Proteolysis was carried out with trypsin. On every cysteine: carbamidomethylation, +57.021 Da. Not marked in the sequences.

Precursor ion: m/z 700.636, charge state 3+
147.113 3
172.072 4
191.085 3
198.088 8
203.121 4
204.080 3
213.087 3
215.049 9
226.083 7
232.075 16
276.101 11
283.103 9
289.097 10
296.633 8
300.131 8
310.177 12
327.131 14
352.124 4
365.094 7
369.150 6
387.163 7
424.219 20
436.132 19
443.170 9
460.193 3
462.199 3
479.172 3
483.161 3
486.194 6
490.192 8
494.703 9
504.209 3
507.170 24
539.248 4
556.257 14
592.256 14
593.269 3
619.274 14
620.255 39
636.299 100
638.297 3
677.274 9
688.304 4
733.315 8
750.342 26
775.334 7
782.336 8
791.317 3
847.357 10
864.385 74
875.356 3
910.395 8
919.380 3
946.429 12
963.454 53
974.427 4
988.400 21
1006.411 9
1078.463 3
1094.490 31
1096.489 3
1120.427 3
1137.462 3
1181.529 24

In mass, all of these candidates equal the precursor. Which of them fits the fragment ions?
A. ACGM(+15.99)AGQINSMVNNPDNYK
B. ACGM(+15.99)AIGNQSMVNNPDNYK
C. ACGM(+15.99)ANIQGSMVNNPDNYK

ACGM(+15.99)AIGNQSMVNNPDNYK (B). The b and y ions that match come to 17 for A, 19 for B and 17 for C.

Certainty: 0.98
Peak assignments: 147.113 y1; 310.177 y2; 424.219 y3; 539.248 y4; 636.299 y5; 750.342 y6; 864.385 y7; 963.454 y8; 1094.490 y9; 1181.529 y10; 232.075 b2; 289.097 b3; 436.132 b4; 507.170 b5; 620.255 b6; 677.274 b7; 791.317 b8; 919.380 b9; 1006.411 b10; 619.274 y5-NH3; 733.315 y6-NH3; 847.357 y7-NH3; 946.429 y8-NH3; 443.170 b5-CH4SO; 556.257 b6-CH4SO; 988.400 b10-H2O; 1120.427 b11-NH3; 204.080 a2; 479.172 a5; 592.256 a6; 172.072 internal-GN; 213.087 internal-PD; 276.101 internal-GM(+15.99)A; 300.131 internal-GNQ; 327.131 internal-NPD; 365.094 internal-CGM(+15.99); 387.163 internal-GNQS; 490.192 internal-PDNY